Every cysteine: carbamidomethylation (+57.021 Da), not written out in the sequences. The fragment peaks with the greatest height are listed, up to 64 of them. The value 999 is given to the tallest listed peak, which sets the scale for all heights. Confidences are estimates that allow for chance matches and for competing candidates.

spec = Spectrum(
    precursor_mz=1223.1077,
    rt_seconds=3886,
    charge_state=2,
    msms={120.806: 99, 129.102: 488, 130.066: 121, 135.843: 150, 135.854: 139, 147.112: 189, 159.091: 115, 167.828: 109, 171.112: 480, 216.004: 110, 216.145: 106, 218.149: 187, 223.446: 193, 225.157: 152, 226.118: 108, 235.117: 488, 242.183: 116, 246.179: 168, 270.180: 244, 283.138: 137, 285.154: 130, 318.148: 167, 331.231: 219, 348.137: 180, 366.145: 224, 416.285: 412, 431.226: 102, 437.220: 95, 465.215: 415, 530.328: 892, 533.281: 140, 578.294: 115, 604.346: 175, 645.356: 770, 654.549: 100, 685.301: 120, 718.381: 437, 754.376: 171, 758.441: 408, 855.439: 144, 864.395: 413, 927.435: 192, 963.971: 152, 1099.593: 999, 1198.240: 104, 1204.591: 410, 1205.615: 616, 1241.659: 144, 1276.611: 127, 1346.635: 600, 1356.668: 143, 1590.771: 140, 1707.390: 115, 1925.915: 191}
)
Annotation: 147.112 [y1 +K], 218.149 [y2 +A], 331.231 [y3 +L], 604.346 [y5 +SW], 718.381 [y6 +N], 1099.593 [y10], 1241.659 [y12 +AA], 1356.668 [y13 +D], 1590.771 [y15 +AY], 1925.915 [y18 +PHT], 171.112 [b2 +VA], 270.180 [b3 +V], 754.376 [b7], 855.439 [b8 +T], 1346.635 [b13], 129.102 [y1-H2O], 242.183 [a3], 283.138 [internal-PQG], 285.154 [internal-QGV], 159.091 [imm W]
Putative IDs:
* VAVYSPHTAYDAAPQGVNSWLAK - confident
Modifications: none; Calculated mass: 2444.2125 Da; Intensity explained: 40%; Observed mass: 2444.201 Da

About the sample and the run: The origin of the sample is Mus musculus. The sample: material: male germ cells; fraction: fraction 4. Protease used: trypsin. Instrument: Q Exactive HF (fragmentation by HCD).